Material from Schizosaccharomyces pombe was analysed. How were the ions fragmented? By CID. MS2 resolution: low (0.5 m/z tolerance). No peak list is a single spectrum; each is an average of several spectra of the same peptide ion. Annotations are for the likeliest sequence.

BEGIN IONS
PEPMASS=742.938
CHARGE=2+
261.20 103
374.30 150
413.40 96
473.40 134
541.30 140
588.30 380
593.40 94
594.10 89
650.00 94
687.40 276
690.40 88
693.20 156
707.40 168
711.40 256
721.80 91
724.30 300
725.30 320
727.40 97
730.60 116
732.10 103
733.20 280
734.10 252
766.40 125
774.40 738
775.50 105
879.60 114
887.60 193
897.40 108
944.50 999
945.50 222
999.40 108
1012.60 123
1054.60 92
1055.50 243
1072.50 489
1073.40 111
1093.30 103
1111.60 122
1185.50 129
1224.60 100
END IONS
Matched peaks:
261.20	y2+
374.30	y3+
473.40	y4+
541.30	b5+
588.30	y5+
593.40	y11++
650.00	y12++
687.40	y6+
711.40	b7+
774.40	y7+
775.50	y7+ M+1
887.60	y8+
897.40	b9+
944.50	y9+
945.50	y9+ M+1
1012.60	b10+
1054.60	y10-H2O+
1055.50	y10-NH3+
1072.50	y10+
1073.40	y10+ M+1
1111.60	b11+
1224.60	b12+
Possible identities:
#1 VSLLQGLSVDVINK	0.99
Mods: none
Elemental formula: C66H117N17O21
Share of listed intensity explained: 66%
Bonds covered: 11 of 13
Source protein: Probable phosphoserine phosphatase (SPBC3H7.07c, O74382)